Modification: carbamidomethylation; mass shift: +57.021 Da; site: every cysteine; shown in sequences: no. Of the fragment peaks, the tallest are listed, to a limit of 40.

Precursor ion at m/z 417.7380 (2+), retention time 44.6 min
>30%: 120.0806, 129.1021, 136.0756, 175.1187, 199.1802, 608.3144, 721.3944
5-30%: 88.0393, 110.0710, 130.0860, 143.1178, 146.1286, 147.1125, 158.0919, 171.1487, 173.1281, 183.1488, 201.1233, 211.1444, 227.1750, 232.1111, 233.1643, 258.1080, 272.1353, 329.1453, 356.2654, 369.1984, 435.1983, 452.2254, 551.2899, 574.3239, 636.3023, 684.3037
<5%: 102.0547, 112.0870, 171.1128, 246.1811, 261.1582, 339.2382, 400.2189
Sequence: LFAADAVK
Confidence in the match: fairly high
Competing matches: none in contention
Formula: C39H63N9O11 | Calculated mass: 833.4647 Da | Precursor mass error: -3.9 ppm | Bond coverage: 4 of 7 | From protein: Transaldolase (tal, Q1LLK8) | Location: 301-308 | Observed mass: 833.461 Da
Fragment matches: 88.0393 = imm D; 120.0806 = imm F; 129.1021 = y1-H2O; 130.0860 = y1-NH3; 147.1125 = y1; 233.1643 = a2; 246.1811 = y2; 258.1080 = int. AAD; 261.1582 = b2; 329.1453 = int. AADA; 574.3239 = y6; 721.3944 = y7

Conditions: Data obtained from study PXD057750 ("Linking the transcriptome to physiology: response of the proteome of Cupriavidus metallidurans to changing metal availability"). Species sampled: Cupriavidus metallidurans CH34. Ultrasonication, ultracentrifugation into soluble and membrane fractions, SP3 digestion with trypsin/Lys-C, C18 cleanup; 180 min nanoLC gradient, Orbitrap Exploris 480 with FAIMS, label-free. Experimental condition: medium: Tris-buffered mineral salt medium with sodium gluconate. Cleaved with trypsin. Fragmentation by HCD; spectra measured on Orbitrap Exploris 480.